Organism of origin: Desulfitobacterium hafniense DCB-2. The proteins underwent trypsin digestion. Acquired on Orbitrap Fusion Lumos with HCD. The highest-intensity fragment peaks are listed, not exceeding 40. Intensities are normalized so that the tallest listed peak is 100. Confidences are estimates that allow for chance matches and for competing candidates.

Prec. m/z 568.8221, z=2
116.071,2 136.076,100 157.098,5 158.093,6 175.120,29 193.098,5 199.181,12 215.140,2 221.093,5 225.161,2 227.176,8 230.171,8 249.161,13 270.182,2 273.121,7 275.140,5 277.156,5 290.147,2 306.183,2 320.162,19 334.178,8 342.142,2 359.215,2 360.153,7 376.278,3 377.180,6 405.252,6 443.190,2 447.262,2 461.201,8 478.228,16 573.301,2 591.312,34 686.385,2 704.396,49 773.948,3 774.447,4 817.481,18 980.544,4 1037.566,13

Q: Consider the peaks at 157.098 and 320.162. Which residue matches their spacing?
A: Delta = 163.064; match: tyrosine (Y) (residue mass 163.063).

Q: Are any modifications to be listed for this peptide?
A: No modification to report.

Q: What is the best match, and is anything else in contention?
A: VGYIIITSDR, probability 0.99

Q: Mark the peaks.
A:
136.076  immonium Y
157.098  b2
158.093  y1-NH3
175.120  y1
193.098  GY-CO internal
199.181  II-CO internal
215.140  IT internal
221.093  GY internal
227.176  II internal
249.161  YI-CO internal
273.121  y2-NH3
277.156  YI internal
290.147  y2
320.162  b3
334.178  GYI internal
360.153  y3-NH3
377.180  y3
447.262  GYII internal
461.201  y4-NH3
478.228  y4
573.301  y5-H2O
591.312  y5
686.385  y6-H2O
704.396  y6
817.481  y7
980.544  y8
1037.566  y9

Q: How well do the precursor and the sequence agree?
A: Calculated m/z: 568.8191; error: +5.2 ppm.